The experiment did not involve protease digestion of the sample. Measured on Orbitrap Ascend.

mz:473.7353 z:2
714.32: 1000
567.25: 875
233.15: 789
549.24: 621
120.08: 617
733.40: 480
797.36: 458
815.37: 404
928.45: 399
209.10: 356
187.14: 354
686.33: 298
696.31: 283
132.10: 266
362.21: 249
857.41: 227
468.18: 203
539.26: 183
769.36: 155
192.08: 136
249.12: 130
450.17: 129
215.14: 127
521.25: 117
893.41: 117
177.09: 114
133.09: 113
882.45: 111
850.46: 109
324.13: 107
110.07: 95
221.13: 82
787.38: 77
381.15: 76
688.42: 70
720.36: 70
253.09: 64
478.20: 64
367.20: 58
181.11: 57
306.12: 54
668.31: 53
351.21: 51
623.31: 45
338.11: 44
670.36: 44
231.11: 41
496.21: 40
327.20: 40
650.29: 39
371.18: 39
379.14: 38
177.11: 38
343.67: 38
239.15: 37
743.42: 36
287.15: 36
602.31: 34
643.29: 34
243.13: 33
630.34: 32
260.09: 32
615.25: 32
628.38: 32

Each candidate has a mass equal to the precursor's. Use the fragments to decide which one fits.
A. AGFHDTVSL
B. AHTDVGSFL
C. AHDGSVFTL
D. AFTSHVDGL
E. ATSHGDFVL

C
The matched b and y ions number 2 for A, 4 for B, 9 for C, 2 for D and 2 for E.

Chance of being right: 99%
What each peak is: immonium H (110.07); immonium F (120.08); y1 (132.10); a2 (181.11); b2 (209.10); y2-H2O (215.14); int(FT-CO) (221.13); int(FT-H2O) (231.11); y2 (233.15); int(FT) (249.12); int(HD) (253.09); int(DGS) (260.09); b3-H2O (306.12); b3 (324.13); y3-H2O (362.21); b4 (381.15); b5-H2O (450.17); b5 (468.18); a6 (539.26); b6-H2O (549.24); b6 (567.25); a7 (686.33); b7-H2O (696.31); b7 (714.32); y7-H2O (720.36); a8 (787.38); b8-H2O (797.36); b8 (815.37); y8-H2O (857.41)